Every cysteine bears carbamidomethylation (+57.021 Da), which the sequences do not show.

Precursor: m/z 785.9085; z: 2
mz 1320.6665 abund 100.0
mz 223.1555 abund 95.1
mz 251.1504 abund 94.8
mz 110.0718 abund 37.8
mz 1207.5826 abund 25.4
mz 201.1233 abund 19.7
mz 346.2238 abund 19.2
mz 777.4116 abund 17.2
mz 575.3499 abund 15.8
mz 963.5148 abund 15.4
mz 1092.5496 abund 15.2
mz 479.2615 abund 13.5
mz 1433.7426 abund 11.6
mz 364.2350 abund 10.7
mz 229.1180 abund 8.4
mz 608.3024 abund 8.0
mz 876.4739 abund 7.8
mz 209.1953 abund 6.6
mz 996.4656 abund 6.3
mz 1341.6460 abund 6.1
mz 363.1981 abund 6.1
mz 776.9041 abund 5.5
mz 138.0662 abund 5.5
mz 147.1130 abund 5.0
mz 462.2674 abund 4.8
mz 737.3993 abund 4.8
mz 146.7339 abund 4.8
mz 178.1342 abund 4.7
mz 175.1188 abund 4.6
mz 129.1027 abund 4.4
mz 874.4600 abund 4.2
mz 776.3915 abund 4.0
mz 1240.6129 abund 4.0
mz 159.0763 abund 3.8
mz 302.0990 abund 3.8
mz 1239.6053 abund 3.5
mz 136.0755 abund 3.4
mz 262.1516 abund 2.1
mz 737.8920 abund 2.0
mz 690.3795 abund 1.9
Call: HILDESVSDIVTSR
Estimated probability: 65%
Competing matches: HLLDESVSDIVTSR (prob. 35%)
Observed mass: 1569.802 Da
Marked peaks for the leading candidate:
175.12 y1 +R
262.15 y2 +S
363.20 y3 +T
462.27 y4 +V
575.35 y5 +I
690.38 y6 +D
777.41 y7 +S
876.47 y8 +V
963.51 y9 +S
1092.55 y10 +E
1207.58 y11 +D
1320.67 y12 +L
1433.74 y13 +I
251.15 b2 +HI
364.24 b3 +L
479.26 b4 +D
608.30 b5 +E
996.47 b9
346.22 b3-18
776.39 b7-18
223.16 a2
776.90 parent-18^2
201.12 VT internal
229.12 LD internal
110.07 immonium H

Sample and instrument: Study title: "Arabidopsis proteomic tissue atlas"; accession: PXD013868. This sample is of Arabidopsis thaliana origin. Recorded for this sample: strain: Columbia-0; genotype: wild type. The protease here was trypsin. These are HCD spectra acquired on Q Exactive HF.